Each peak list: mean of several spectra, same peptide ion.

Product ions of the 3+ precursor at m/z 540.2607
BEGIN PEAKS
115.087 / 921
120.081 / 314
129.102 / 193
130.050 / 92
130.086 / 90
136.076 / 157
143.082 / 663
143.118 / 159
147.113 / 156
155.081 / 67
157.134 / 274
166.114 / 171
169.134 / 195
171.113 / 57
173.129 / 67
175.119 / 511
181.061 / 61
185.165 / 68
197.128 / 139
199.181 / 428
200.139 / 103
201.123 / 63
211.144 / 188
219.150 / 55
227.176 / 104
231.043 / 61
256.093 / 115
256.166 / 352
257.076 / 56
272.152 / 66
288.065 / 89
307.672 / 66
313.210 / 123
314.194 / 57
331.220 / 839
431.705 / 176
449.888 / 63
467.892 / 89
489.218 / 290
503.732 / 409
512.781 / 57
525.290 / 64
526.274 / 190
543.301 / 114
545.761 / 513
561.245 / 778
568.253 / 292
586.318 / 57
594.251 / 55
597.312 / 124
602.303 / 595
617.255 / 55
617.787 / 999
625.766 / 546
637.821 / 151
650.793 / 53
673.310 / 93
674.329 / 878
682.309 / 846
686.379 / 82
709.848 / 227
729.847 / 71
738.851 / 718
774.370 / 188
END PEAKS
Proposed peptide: AALIDC[+305.0682]LAPDRR [high]
Modifications: glutathionylation on C6; Formula: C65H111N21O23S2; Theoretical neutral mass: 1617.7603 Da; Species: Escherichia coli
Peaks accounted for:
115.09,a2
143.08,b2
166.11,y2²⁺
175.12,y1
199.18,int. LI-CO
227.18,int. LI
256.17,b3
272.15,y4²⁺
307.67,y5²⁺
313.21,y2-H2O
314.19,y2-NH3
331.22,y2
525.29,y4-H2O
526.27,y4-NH3
543.30,y4
568.25,y7²⁺
597.31,y5-NH3
617.26,y8-NH3²⁺
625.77,y8²⁺
673.31,y9-H2O²⁺
682.31,y9²⁺
729.85,y10-H2O²⁺
738.85,y10²⁺
774.37,y11²⁺

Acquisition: The material is from Escherichia coli. Ion dissociation was performed by HCD.